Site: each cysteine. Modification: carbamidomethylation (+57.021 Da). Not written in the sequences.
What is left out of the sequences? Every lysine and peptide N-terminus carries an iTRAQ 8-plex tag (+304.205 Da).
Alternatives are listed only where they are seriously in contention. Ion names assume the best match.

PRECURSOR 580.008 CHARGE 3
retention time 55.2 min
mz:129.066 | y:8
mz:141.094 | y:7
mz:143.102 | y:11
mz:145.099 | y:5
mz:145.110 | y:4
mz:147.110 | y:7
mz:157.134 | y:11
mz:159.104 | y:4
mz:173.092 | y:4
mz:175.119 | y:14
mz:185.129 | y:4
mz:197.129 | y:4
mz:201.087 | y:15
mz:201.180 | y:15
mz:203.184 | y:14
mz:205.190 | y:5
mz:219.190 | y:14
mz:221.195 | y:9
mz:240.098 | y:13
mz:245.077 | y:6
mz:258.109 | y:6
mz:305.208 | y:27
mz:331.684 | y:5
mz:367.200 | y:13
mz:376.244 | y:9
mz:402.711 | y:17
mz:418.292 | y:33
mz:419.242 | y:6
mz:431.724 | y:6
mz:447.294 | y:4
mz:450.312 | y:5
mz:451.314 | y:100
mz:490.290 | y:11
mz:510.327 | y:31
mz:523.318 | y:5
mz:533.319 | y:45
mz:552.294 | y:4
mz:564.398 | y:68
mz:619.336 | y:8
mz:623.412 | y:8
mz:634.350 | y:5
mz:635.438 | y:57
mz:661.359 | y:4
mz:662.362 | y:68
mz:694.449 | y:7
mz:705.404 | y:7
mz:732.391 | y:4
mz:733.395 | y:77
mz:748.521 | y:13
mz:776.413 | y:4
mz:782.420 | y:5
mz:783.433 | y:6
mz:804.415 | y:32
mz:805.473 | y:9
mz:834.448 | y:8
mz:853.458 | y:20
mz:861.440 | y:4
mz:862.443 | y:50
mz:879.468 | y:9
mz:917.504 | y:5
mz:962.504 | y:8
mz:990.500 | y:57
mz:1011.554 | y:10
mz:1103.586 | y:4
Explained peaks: 157.13 -> LA-CO internal | 173.09 -> EA-CO internal | 185.13 -> LA internal | 201.09 -> EA internal | 240.10 -> EQ-H2O internal | 245.08 -> DE internal | 258.11 -> EQ internal | 418.29 -> b1 | 451.31 -> y1 | 533.32 -> b2 | 564.40 -> y2 | 635.44 -> y3 | 662.36 -> b3 | 705.40 -> a4 | 733.40 -> b4 | 748.52 -> y4 | 834.45 -> a5 | 862.44 -> b5 | 962.50 -> a6 | 990.50 -> b6 | 1103.59 -> b7
Top candidate: LDEAEQLALK
Confidence: 40%
Also possible: LDEAEQIALK (confidence 40%); VEEAEQLALK (confidence 15%)

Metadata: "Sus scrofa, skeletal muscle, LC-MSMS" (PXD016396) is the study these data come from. This sample is of Sus scrofa domesticus origin. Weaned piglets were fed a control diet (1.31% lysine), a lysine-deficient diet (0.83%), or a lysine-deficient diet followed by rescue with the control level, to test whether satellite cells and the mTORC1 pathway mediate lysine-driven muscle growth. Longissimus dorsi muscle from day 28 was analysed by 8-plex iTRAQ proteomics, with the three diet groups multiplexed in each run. Proteins were subjected to digestion with trypsin. Instrument used: Orbitrap Fusion. Fragmentation used: HCD.